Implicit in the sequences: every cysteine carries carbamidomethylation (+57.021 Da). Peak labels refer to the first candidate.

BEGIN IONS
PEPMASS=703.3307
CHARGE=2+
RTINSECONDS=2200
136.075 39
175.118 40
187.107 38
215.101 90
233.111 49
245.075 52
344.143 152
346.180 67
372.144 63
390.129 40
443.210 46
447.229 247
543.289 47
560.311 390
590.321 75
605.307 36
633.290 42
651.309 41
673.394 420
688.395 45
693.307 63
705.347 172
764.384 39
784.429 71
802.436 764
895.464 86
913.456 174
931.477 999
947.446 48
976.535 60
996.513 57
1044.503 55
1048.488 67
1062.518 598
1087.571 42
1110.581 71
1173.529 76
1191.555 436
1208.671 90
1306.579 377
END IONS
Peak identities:
y1+	175.118
y3+	346.180
y4+	447.229
y5+	560.311
y6+	673.394
y7+	802.436
y8+	931.477
y9+	1062.518
y10+	1191.555
y11+	1306.579
b2+	215.101
b3+	344.143
y5-NH3+	543.289
y7-H2O+	784.429
y9-H2O+	1044.503
a2+	187.107
internal-DE	245.075
internal-EME	390.129
Suggested sequence: VDEMEELLTGNR, probability 99%
Modifications: none
Formula: C57H96N16O23S
Error: -6.1 ppm
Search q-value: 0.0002
Observed mass: 1404.647 Da
Order not shown by the fragments: G10-N11

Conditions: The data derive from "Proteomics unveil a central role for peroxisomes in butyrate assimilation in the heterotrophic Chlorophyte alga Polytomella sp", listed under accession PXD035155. This sample is of Polytomella sp. SAG 198.80 origin. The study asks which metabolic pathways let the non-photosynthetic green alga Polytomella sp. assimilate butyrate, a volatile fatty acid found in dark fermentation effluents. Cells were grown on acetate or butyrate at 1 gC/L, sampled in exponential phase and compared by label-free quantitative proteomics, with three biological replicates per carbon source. Recorded for this sample: strain: SAG 198.80; material: cells; medium: HAP medium with acetate (1 gC/L); time: exponential growth phase. Digest: trypsin. MS/MS acquired on Q Exactive HF.